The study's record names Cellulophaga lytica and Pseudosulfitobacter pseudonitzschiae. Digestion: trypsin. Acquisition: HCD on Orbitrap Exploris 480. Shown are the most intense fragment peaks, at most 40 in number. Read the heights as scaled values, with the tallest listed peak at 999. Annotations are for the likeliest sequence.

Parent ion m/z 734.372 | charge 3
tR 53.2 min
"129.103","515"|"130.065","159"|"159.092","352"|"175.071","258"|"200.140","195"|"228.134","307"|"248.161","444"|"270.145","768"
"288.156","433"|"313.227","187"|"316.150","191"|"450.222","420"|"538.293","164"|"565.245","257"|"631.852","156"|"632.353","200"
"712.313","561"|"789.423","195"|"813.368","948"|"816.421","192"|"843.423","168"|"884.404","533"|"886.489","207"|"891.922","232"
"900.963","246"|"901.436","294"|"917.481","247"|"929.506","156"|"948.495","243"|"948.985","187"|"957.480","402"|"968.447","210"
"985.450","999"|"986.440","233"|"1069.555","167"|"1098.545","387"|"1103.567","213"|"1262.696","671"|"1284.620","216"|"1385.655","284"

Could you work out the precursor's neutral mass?
First m/z − 1.00728, then × 3: 2200.094 Da.

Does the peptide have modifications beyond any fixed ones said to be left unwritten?
The answer is no.

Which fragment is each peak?
| m/z | ion |
|---|---|
| 129.103 | y1-H2O |
| 159.092 | imm(W) |
| 175.071 | b2 |
| 200.140 | int. AK |
| 248.161 | y2 |
| 270.145 | b3-H2O |
| 288.156 | b3 |
| 450.222 | y4 |
| 565.245 | y5 |
| 712.313 | y6 |
| 813.368 | y7 |
| 843.423 | y15(2+) |
| 884.404 | y8 |
| 891.922 | y16-H2O(2+) |
| 917.481 | b9 |
| 957.480 | y17(2+) |
| 985.450 | y9 |
| 1098.545 | y10 |
| 1103.567 | b10 |
| 1284.620 | y11 |
| 1385.655 | y12 |

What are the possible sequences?
SSILDTAKTWLTATFDSDTK (confidence 99%)

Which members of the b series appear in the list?
b2, b3, b9 and b10.

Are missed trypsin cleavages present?
1; cleavage was missed after K8.